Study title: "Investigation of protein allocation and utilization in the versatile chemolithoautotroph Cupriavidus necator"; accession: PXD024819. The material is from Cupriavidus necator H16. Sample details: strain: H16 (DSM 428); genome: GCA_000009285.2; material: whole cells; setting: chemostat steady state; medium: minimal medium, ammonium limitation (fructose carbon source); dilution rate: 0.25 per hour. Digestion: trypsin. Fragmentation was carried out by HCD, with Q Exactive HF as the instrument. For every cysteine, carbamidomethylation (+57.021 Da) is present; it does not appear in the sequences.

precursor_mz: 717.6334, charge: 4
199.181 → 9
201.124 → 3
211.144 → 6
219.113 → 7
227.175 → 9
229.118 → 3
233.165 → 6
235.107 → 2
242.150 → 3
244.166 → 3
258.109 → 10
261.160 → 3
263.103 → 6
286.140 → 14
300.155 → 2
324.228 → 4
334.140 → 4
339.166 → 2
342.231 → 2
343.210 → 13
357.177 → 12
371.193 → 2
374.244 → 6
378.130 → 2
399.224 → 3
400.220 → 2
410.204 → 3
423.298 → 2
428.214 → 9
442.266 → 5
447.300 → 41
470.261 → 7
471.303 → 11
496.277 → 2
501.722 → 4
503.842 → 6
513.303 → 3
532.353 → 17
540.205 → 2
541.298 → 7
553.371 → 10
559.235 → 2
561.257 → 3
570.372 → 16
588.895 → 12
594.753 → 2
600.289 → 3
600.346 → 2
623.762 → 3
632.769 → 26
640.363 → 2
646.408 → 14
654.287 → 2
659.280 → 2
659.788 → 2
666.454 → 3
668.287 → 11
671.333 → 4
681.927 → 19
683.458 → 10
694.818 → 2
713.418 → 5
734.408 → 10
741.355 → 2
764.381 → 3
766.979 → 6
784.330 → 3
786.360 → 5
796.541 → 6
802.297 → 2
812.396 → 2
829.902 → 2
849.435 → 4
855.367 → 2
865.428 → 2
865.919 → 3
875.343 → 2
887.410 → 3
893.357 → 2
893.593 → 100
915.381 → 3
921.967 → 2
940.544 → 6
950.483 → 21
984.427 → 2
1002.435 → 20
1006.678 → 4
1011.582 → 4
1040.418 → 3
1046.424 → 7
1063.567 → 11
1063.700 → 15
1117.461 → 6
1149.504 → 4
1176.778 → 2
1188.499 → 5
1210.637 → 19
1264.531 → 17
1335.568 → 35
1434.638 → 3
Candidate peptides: {"FAMLHADTDFDAVAADLGLPLIVKPAR": 0.99}
Modifications: none; Elemental formula: C131H207N33O37S; Monoisotopic mass: 2866.5051 Da; Mass error: -0.2 ppm; Intensity explained: 70%; Cleavages seen: 20 of 26; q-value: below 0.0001; Protein match: D-alanine--D-alanine ligase (ddl, Q0K6M6); Position in protein: 126-152
Matched peaks: y8+ 893.593 | y8++ 447.300 | b12+ 1335.568 | b11++ 632.769 | b9+ 1002.435 | y13++ 681.927 | y10++ 532.353 | b11+ 1264.531 | y5+ 570.372 | y10+ 1063.700 | y12++ 646.408 | int. DAV 286.140 | y3+ 343.210 | y11++ 588.895 | int. DAVA 357.177 | b12++ 668.287 | y4+ 471.303 | int. AAD 258.109 | y6+ 683.458 | int. LI 227.175 | int. LI-CO 199.181 | b2+ 219.113 | y15++ 766.979 | int. LP 211.144 | int. DF 263.103 | y9++ 503.842 | y7+ 796.541 | b7+ 786.360 | b10+ 1149.504 | b6+ 671.333 | int. LPL 324.228 | b9++ 501.722 | y9+ 1006.678 | int. FDA 334.140 | int. DLGL 399.224 | int. DL-CO 201.124 | b8+ 887.410 | b13+ 1434.638 | int. AVA 242.150 | int. DL 229.118 | b11-H2O++ 623.762 | int. DF-CO 235.107 | int. PLIV 423.298 | int. AADL 371.193 | y11+ 1176.778 | int. DFD 378.130 | b9-H2O+ 984.427 | y6++ 342.231 | b12-H2O++ 659.280 | int. ADL 300.155
Probably co-isolated: EDGSEEFVFVAGGILEVQPK, 3+, precursor 717.36. Ions: y2+ 244.166 | y6+ 713.418 | b8+ 893.357 | y9+ 940.544 | y10+ 1011.582 | b9+ 1040.418